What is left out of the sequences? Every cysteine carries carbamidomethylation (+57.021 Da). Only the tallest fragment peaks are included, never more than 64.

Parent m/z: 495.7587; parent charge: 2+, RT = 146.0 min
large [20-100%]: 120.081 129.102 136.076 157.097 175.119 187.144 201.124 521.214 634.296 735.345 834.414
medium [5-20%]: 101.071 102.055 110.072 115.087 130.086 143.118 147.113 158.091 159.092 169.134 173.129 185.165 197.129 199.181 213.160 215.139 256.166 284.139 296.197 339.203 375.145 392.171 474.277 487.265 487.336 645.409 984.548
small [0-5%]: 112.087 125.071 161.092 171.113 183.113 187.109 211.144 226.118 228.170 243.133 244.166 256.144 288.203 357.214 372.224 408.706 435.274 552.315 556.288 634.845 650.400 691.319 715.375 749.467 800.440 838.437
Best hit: [Carbamyl]-LVTIECGR [99%]
Modified residues: carbamylation on the N-terminus
Elemental formula: C40H71N13O14S
Calculated monoisotopic mass: 989.4964 Da
Precursor error: +6.5 ppm
Intensity explained: 67%
Cleavages seen: 6 of 7
Protein: Protein kinase C iota type (PRKCI, P41743)
Residues: 185-192
Fragment assignments: 175.12 [y1], 392.17 [y3], 521.21 [y4], 634.30 [y5], 735.35 [y6], 834.41 [y7], 157.10 [b1], 256.17 [b2], 357.21 [b3], 158.09 [y1-NH3], 375.15 [y3-NH3], 408.71 [y7-H2O^2], 339.20 [b3-H2O], 129.10 [a1], 228.17 [a2], 173.13 [int VT-CO], 183.11 [int VT-H2O], 187.14 [int TI-CO], 197.13 [int TI-H2O], 201.12 [int VT], 215.14 [int TI], 243.13 [int IE], 102.06 [E immonium], 112.09 [R-NH3 immonium]

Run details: The sample was sourced from Homo sapiens. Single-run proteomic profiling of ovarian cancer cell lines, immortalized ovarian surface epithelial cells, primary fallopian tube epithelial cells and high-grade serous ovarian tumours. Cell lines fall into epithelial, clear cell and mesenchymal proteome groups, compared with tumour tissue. The digest was prepared with trypsin. Fragment ions were generated by HCD.